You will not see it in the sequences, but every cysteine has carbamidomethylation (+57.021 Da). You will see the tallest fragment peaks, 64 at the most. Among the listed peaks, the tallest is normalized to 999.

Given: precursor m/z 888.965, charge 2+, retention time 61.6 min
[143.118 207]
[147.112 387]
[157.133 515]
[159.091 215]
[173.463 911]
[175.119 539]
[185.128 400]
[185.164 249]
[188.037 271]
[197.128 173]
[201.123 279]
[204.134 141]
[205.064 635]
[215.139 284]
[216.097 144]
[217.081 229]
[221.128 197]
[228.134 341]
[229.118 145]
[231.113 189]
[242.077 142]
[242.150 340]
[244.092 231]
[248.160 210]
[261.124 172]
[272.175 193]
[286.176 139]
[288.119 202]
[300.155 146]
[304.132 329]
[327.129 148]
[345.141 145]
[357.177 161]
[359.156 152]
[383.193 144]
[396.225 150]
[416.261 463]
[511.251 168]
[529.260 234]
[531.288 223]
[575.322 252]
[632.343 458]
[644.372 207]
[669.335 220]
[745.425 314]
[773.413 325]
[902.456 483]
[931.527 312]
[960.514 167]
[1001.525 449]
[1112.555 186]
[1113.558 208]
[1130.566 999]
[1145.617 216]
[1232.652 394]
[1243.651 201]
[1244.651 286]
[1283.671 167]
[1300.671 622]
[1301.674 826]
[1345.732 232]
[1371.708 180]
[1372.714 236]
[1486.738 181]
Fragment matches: {"147.112": "y1+", "248.160": "y2+", "575.322": "y5+", "632.343": "y6+", "745.425": "y7+", "931.527": "y9+", "1145.617": "y11+", "1232.652": "y12+", "1345.732": "y13+", "205.064": "b2+", "304.132": "b3+", "286.176": "int VSV"}
Sequences that fit:
#1 GM[Oxidation]VQLSDVSVLGPMVTK: near certain, 99%
Modifications: oxidation on M2; Calculated monoisotopic mass: 1775.9161 Da; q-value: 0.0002; Measured neutral mass: 1775.915 Da; Order not shown by the fragments: G1-M2, D7-V8, S9-V10, P13-V15

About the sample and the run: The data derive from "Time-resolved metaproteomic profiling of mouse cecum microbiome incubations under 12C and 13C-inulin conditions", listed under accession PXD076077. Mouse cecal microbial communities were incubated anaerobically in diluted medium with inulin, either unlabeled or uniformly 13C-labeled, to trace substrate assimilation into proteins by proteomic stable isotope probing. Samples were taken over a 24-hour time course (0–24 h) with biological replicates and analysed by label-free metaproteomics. The proteins had been digested by trypsin. Note that the data were acquired on Orbitrap Fusion with HCD fragmentation.